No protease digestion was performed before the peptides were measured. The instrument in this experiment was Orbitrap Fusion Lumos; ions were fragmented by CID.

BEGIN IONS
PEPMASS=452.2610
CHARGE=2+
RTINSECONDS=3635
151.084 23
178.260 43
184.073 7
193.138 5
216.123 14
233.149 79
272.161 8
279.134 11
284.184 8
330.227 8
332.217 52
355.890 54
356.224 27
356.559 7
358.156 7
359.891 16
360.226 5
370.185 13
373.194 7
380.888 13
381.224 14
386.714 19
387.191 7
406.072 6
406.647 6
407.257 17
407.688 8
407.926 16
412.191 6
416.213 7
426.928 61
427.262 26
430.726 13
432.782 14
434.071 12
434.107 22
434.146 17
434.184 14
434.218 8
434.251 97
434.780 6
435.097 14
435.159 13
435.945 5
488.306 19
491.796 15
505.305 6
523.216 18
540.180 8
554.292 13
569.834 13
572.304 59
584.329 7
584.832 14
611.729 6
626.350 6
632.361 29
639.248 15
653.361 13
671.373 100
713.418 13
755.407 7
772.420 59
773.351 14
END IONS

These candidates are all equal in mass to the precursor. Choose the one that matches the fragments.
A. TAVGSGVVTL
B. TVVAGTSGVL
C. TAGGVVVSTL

A (TAVGSGVVTL).

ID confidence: almost certain, 99%
Matched peaks: 233.149 y2+, 272.161 b3+, 332.217 y3+, 416.213 b5+, 488.306 y5+, 554.292 b7-H2O+, 572.304 b7+, 632.361 y7+, 653.361 b8-H2O+, 671.373 b8+, 713.418 y8-H2O+, 772.420 b9+